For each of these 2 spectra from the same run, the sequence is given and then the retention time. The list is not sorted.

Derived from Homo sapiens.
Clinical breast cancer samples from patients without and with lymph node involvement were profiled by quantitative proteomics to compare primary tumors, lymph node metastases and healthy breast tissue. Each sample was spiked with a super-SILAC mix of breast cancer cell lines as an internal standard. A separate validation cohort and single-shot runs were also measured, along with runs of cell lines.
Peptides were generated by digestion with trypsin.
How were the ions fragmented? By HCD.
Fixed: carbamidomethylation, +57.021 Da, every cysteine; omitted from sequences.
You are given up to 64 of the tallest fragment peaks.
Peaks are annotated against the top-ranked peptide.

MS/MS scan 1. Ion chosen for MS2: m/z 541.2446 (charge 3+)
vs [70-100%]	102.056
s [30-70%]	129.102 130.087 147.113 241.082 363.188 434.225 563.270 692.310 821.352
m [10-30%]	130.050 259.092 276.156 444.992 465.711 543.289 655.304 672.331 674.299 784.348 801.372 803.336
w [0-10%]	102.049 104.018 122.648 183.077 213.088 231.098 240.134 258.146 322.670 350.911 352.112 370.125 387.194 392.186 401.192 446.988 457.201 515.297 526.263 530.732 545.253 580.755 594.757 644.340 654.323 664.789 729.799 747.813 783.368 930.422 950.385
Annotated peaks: y1 (147.11), y2 (276.16), y3 (363.19), y4 (434.23), y5 (563.27), y6 (692.31), y7 (821.35), b4 (543.29), b5 (672.33), b6 (801.37), b6^2 (401.19), b7 (930.42), b7^2 (465.71), b9^2 (594.76), y1-H2O (129.10), y1-NH3 (130.09), y2-H2O (258.15), y5-H2O (545.25), y6-H2O (674.30), y7-H2O (803.34), b4-NH3 (526.26), b5-H2O (654.32), b5-NH3 (655.30), b6-H2O (783.37), b6-NH3 (784.35), b6-H2O^2 (392.19), b7-NH3^2 (457.20), b11-H2O^2 (664.79), b12-NH3^2 (729.80), a4 (515.30), a5 (644.34), EE-CO internal (231.10), EE-H2O internal (241.08), EE internal (259.09), E immonium (102.06)
Candidates:
1. KREEEEEEEASEK [0.99]
Eluted at 12.0 min

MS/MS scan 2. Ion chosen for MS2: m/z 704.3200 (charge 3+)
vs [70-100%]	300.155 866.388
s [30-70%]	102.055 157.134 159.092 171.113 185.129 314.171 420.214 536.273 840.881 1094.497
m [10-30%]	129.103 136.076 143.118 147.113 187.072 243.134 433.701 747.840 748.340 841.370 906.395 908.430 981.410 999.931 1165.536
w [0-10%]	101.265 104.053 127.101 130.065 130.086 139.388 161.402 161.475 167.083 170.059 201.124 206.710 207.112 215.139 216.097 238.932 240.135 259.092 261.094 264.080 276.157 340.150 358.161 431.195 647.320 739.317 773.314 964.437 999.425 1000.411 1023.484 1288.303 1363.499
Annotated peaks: y1 (147.11), y2 (276.16), y4 (536.27), y7 (908.43), y9 (1094.50), y10 (1165.54), y13^2 (747.84), y14^2 (840.88), y15^2 (906.40), y17^2 (999.43), b2 (171.11), b3 (300.16), b4 (431.20), y1-H2O (129.10), y1-NH3 (130.09), y13-NH3^2 (739.32), b9-NH3 (1000.41), a2 (143.12), GE internal (187.07), NT internal (216.10), E immonium (102.06), M immonium (104.05), Y immonium (136.08), W immonium (159.09), y13^2 isotope (748.34)
Candidates:
1. LGEMWNNTAADDKQ[Deamidated]PYEK [0.99]
Eluted at 80.4 min